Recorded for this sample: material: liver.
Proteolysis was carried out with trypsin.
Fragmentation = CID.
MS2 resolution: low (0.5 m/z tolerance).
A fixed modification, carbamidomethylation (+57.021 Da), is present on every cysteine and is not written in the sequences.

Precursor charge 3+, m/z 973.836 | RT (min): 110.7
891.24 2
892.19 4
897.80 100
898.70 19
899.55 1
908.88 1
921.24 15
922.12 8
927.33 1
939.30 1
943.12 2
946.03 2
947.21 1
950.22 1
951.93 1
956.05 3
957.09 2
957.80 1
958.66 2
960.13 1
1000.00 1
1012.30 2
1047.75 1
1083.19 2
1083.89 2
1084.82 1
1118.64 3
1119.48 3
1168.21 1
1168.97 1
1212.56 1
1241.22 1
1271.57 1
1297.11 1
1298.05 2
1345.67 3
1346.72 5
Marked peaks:
* 1118.64 = y23^2
* 1345.67 = y29^2
* 897.80 = y29^3
* 921.24 = y30^3
Putative peptide: SAAPGGGSVAAAVAALGAALASMVGQMTYGRR (highly likely)
Calculated mass: 2918.4855 Da | Share of listed intensity explained: 60% | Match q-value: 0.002 | Residues the ladder does not order: S1-A2, P4-V9, A10-R32